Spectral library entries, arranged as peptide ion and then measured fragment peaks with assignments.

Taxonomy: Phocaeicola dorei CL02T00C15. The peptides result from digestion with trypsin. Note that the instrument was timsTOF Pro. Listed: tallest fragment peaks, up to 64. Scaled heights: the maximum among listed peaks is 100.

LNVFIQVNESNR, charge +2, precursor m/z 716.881
#1 228.133: 12 "b2"
#2 243.136: 9
#3 244.132: 5
#4 327.203: 16 "b3"
#5 345.180: 3
#6 356.217: 5
#7 361.188: 4 "int NVF"
#8 429.254: 7
#9 446.277: 5 "a4"
#10 456.209: 3
#11 457.245: 6 "b4-17"
#12 474.272: 13 "b4"
#13 489.231: 6
#14 497.259: 4
#15 505.236: 4 "y4"
#16 522.258: 4
#17 551.255: 3
#18 553.298: 3
#19 556.307: 4
#20 559.360: 5 "a5"
#21 569.780: 3
#22 570.323: 4 "b5-17"
#23 573.335: 3
#24 586.821: 4
#25 587.354: 8 "b5"
#26 597.299: 4
#27 603.326: 8
#28 603.868: 4
#29 604.366: 5
#30 604.841: 100
#31 619.275: 21 "y5"
#32 636.302: 3
#33 636.315: 4
#34 638.349: 6
#35 639.341: 4
#36 651.344: 3
#37 659.314: 3
#38 687.856: 3
#39 687.884: 3
#40 699.860: 4
#41 700.359: 5
#42 707.823: 4
#43 707.835: 4
#44 707.841: 5
#45 708.355: 13
#46 708.869: 4
#47 709.325: 3
#48 709.392: 6
#49 709.406: 5
#50 709.848: 8
#51 718.807: 6
#52 718.825: 8
#53 718.863: 9
#54 782.473: 4
#55 791.394: 3
#56 814.478: 3 "b7"
#57 830.384: 4
#58 834.467: 7
#59 846.404: 49 "y7"
#60 959.490: 21 "y8"
#61 965.512: 4
#62 976.465: 7
#63 1106.560: 17 "y9"
#64 1208.666: 3
ID confidence: 99%

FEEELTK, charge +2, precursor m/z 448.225
#1 248.158: 6 "y2"
#2 249.126: 7 "a2"
#3 249.169: 5
#4 250.135: 6
#5 259.090: 5
#6 277.118: 4 "b2"
#7 286.172: 6
#8 329.198: 6
#9 344.179: 5 "int ELT"
#10 355.707: 5
#11 360.138: 7
#12 361.246: 17 "y3"
#13 362.202: 13
#14 370.123: 6
#15 372.181: 4
#16 375.209: 5
#17 377.200: 6
#18 388.139: 14
#19 400.724: 7
#20 403.232: 5
#21 407.164: 7
#22 414.418: 5
#23 430.214: 6
#24 438.209: 5
#25 439.735: 7
#26 442.241: 7
#27 455.211: 6
#28 457.261: 8
#29 472.273: 6 "y4-18"
#30 472.303: 6
#31 473.246: 22
#32 473.277: 7
#33 475.257: 13
#34 481.254: 6
#35 488.256: 5
#36 490.287: 16 "y4"
#37 492.958: 6
#38 499.261: 14
#39 500.278: 6
#40 501.341: 5
#41 507.278: 6
#42 540.297: 5
#43 578.303: 10
#44 584.256: 5
#45 584.285: 5
#46 596.314: 63
#47 601.315: 21 "y5-18"
#48 608.354: 5
#49 619.329: 100 "y5"
#50 621.331: 5
#51 637.831: 4
#52 641.316: 4
#53 643.350: 21
#54 644.323: 5
#55 645.301: 5
#56 666.361: 14
#57 668.409: 8
#58 709.393: 13
#59 713.329: 6
#60 725.418: 5
#61 730.360: 29 "y6-18"
#62 748.373: 100 "y6"
#63 750.343: 5
#64 796.431: 20
ID confidence: 99%

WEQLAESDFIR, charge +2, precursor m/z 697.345
#1 224.140: 28
#2 247.137: 29
#3 267.148: 26
#4 288.135: 50 "a2"
#5 303.662: 31
#6 316.128: 81 "b2"
#7 322.692: 29
#8 361.150: 37
#9 376.697: 30
#10 413.229: 31
#11 422.213: 30
#12 435.276: 30 "y3"
#13 443.738: 34
#14 444.190: 32 "b3"
#15 459.246: 25
#16 462.272: 38
#17 467.273: 27
#18 491.272: 25
#19 499.240: 26
#20 500.236: 26
#21 503.265: 25
#22 510.300: 35
#23 522.292: 30
#24 531.798: 33
#25 550.290: 33 "y4"
#26 551.784: 26
#27 567.819: 32
#28 576.725: 28
#29 578.312: 26
#30 583.340: 29
#31 583.840: 40
#32 591.312: 30
#33 610.272: 26
#34 612.337: 26
#35 622.881: 25
#36 637.340: 66 "y5"
#37 639.352: 27
#38 648.844: 28
#39 650.361: 34
#40 658.353: 30
#41 666.671: 38
#42 680.392: 26
#43 684.753: 34
#44 688.820: 100 "precursor-17^2"
#45 688.921: 64
#46 689.893: 57
#47 689.945: 28
#48 708.863: 32
#49 718.345: 34
#50 727.389: 28
#51 757.324: 26
#52 762.352: 34
#53 766.375: 54 "y6"
#54 803.727: 28
#55 834.468: 33
#56 837.409: 80 "y7"
#57 839.917: 26
#58 907.565: 29
#59 918.424: 34
#60 918.435: 43
#61 959.469: 29
#62 1003.488: 32
#63 1079.555: 27
#64 1167.682: 28
ID confidence: 99%

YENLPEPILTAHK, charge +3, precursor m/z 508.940
#1 227.105: 6
#2 265.118: 21 "a2"
#3 284.170: 18 "y2"
#4 293.112: 23 "b2"
#5 324.155: 7 "int PEP"
#6 339.166: 7 "int ENL-18"
#7 348.222: 13
#8 355.210: 22 "y3"
#9 357.178: 6 "int ENL"
#10 368.860: 6
#11 385.166: 14
#12 385.702: 9
#13 386.194: 10
#14 390.246: 31 "y7^2"
#15 395.235: 7
#16 395.242: 8
#17 396.753: 55
#18 407.156: 64 "b3"
#19 421.285: 9
#20 431.749: 7
#21 438.245: 10 "y4-18"
#22 445.228: 7
#23 452.260: 10
#24 456.257: 32 "y4"
#25 457.212: 7
#26 476.219: 8
#27 479.274: 6
#28 485.309: 6
#29 492.245: 25 "a4"
#30 492.311: 7
#31 496.312: 8 "int PILTA"
#32 503.217: 8 "b4-17"
#33 503.292: 20 "y9^2"
#34 519.213: 11
#35 520.239: 48 "b4"
#36 521.235: 9
#37 549.331: 9
#38 551.324: 7 "y5-18"
#39 569.341: 95 "y5"
#40 589.295: 10 "a5"
#41 589.338: 9
#42 598.396: 10
#43 603.369: 12
#44 617.290: 20
#45 617.294: 21 "b5"
#46 621.313: 7
#47 633.370: 15 "int PILTAH"
#48 651.377: 9
#49 682.424: 35 "y6"
#50 695.442: 29
#51 704.429: 8
#52 718.341: 7 "a6"
#53 719.356: 8
#54 729.305: 8 "b6-17"
#55 746.335: 28 "b6"
#56 770.392: 7
#57 779.477: 100 "y7"
#58 792.495: 70
#59 801.402: 7
#60 803.490: 17
#61 805.492: 8
#62 877.487: 8
#63 908.511: 11 "y8"
#64 1005.575: 21 "y9"
ID confidence: 99%